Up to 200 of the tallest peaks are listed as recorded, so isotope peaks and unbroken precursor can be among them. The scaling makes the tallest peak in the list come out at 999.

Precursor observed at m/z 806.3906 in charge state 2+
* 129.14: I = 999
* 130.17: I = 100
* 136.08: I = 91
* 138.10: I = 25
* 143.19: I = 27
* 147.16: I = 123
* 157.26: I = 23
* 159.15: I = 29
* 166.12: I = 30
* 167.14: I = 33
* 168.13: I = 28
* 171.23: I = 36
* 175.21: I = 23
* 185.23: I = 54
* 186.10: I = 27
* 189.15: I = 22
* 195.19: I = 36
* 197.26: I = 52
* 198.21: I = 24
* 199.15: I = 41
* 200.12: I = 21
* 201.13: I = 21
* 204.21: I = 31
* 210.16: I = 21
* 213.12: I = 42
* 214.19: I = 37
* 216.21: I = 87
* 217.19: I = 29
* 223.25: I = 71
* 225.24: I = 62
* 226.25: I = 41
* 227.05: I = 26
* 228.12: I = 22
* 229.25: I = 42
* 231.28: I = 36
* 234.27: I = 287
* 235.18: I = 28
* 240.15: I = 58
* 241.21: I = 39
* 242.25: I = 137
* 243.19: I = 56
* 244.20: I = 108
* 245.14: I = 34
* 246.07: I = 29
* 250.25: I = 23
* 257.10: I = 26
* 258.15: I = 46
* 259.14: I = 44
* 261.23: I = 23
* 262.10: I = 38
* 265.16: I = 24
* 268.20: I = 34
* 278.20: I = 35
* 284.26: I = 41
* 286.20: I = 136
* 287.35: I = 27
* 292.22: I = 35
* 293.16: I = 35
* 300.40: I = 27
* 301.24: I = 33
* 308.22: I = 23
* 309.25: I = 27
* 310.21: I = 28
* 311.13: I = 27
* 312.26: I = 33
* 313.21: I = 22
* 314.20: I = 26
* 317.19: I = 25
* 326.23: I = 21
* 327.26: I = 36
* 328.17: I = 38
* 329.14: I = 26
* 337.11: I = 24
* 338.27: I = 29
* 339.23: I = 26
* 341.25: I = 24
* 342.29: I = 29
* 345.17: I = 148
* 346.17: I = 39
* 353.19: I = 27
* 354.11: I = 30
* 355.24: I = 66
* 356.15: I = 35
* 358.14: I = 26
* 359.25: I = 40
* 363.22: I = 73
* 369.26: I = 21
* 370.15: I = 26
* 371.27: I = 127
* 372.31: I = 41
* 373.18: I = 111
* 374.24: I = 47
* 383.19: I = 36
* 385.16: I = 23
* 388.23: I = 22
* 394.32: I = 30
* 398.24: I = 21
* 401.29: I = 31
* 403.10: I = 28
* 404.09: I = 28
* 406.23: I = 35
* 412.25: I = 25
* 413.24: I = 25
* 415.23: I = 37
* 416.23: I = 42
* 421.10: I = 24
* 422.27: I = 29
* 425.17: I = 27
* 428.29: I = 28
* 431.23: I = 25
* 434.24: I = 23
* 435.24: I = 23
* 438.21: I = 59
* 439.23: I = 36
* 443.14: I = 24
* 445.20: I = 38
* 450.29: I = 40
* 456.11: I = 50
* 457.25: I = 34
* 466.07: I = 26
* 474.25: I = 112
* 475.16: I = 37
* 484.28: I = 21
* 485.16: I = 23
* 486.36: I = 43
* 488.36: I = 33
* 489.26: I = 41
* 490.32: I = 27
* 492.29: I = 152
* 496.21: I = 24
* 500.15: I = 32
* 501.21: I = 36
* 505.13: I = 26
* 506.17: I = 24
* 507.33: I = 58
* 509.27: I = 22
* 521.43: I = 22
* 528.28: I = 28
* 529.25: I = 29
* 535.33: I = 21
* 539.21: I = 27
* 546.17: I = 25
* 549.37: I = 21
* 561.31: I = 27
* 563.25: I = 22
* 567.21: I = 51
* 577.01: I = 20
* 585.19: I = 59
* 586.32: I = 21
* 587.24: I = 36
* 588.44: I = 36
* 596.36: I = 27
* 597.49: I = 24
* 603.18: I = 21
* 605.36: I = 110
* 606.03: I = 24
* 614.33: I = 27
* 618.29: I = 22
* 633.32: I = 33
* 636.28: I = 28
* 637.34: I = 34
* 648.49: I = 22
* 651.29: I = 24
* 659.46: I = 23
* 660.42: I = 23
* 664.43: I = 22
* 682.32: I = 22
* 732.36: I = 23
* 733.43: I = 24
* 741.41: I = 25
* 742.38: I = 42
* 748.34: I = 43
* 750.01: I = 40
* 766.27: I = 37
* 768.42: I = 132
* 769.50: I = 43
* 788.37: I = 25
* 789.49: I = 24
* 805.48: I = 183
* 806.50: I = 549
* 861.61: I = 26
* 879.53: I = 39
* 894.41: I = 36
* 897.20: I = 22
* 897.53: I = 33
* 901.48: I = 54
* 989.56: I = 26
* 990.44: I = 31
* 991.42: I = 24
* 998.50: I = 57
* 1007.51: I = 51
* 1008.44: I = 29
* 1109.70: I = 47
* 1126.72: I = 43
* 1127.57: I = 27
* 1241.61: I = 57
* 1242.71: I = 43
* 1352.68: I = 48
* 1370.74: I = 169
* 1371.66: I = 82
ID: IKEDQTEYLEESK (almost certain)
PTMs: none
Calculated mass: 1610.7675 Da
Precursor error: -0.6 ppm
Share of listed intensity explained: 34%
Observed mass: 1610.767 Da
Specificity: one end was not made by the enzyme
Annotated peaks: 147.16 is y1, 234.27 is y2, 363.22 is y3, 492.29 is y4, 605.36 is y5, 768.42 is y6, 998.50 is y8, 1241.61 is y10, 1370.74 is y11, 242.25 is b2, 371.27 is b3, 486.36 is b4, 614.33 is b5, 1007.51 is b8, 129.14 is y1-H2O, 216.21 is y2-H2O, 345.17 is y3-H2O, 474.25 is y4-H2O, 225.24 is b2-NH3, 596.36 is b5-H2O, 990.44 is b8-NH3, 136.08 is imm. Y, 372.31 is b3 iso1, 769.50 is y6 iso1, 991.42 is b8-NH3 iso1, 1008.44 is b8 iso1, 1242.71 is y10 iso1, 1371.66 is y11 iso1

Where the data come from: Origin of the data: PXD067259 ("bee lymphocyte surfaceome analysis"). The analysed material came from Apis mellifera. The sample: material: hemocytes; extract: cell-surface tryptic shaving peptides. Proteins were cut into peptides with trypsin. Measured on Orbitrap Exploris 240 (HCD). Fragment masses are of low resolution, good to about 0.5 m/z.